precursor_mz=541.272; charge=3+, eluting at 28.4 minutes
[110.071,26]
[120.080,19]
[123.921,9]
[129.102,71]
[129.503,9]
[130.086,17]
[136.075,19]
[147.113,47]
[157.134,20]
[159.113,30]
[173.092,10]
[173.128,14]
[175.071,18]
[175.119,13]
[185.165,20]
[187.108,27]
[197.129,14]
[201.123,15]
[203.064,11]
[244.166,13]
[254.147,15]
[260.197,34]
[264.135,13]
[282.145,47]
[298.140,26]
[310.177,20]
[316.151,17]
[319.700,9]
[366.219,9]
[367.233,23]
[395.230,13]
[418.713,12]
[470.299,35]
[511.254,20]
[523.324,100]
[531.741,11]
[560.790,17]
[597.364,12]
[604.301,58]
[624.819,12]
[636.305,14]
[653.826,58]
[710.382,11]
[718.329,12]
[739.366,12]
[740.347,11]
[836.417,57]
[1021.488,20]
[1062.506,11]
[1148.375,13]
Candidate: DSIVSVGQPKGDEYK
Confidence in the match: 99%
Modifications: none
Elemental formula: C70H112N18O26
Monoisotopic mass: 1620.7995 Da
Bond coverage: 9 of 14
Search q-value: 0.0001
Neutral mass: 1620.794 Da
Peak identities: y1-H2O = 129.102, y1-NH3 = 130.086, imm(Y) = 136.075, y1 = 147.113, a2 = 175.071, b2 = 203.064, b3-H2O = 298.140, y2 = 310.177, b3 = 316.151, y7++ = 418.713, y9++ = 511.254, y10++ = 560.790, y11++ = 604.301, y12++ = 653.826, y13++ = 710.382, y6 = 739.366, y7 = 836.417, y9 = 1021.488

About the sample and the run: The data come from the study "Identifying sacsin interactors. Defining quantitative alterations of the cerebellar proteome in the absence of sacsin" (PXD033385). Species in the dataset: Homo sapiens and Mus musculus. Conditions of this sample: strain: C57BL/6; material: cerebellum; genotype: wild type; extract: whole tissue lysate (8 M urea); method: Orbitrap Exploris 480. Digestion protease: trypsin. Fragmentation mode: HCD.